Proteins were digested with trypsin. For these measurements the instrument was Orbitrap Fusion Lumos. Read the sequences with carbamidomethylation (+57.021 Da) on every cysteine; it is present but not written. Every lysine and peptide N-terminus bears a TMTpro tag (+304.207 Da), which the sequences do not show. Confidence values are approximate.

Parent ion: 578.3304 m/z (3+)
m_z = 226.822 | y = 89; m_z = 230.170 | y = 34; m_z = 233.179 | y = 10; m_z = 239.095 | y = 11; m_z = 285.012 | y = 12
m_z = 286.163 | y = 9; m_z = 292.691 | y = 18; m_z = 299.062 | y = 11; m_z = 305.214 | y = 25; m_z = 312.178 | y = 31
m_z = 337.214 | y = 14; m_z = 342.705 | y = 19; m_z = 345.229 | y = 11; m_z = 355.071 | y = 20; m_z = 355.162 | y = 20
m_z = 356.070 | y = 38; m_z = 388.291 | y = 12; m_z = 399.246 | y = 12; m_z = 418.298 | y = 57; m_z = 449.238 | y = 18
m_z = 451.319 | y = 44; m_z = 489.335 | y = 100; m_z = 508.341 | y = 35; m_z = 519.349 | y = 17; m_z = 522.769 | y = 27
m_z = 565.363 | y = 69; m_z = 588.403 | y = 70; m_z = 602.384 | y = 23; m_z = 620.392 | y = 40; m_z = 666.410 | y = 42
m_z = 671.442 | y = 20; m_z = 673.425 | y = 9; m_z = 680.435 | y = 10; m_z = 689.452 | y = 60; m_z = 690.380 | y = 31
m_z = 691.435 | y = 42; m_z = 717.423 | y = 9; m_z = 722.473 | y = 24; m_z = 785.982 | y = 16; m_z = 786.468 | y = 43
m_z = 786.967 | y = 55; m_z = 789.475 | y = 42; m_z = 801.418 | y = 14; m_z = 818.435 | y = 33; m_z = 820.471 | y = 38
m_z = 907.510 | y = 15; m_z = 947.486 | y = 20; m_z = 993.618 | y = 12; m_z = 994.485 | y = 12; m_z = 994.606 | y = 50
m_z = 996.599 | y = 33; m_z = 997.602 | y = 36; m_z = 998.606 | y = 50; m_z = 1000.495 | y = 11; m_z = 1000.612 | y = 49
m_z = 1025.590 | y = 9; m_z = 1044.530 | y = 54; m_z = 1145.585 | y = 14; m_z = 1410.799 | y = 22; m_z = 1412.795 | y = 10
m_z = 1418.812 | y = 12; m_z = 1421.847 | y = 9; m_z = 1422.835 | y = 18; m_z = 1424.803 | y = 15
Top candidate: IAVTPEQLQHHR (firm)
PTMs: only the fixed ones
Calculated monoisotopic mass: 1731.9705 Da
Mass error: -0.6 ppm
Backbone bonds with an ion: 9 of 11
Matched peaks: b(2) 489.335; b(3) 588.403; b(4) 689.452; b(1) 418.298; y(8) 1044.530; y(6) 818.435; y(2) 312.178; y(5) 690.380; y(8) 2+ 522.769; intact tag 305.214; y(7) 947.486; b(4)-H2O 671.442; PEQ internal 355.162; y(3) 449.238; y(6)-NH3 801.418; y(9) 1145.585; b(7)-H2O 1025.590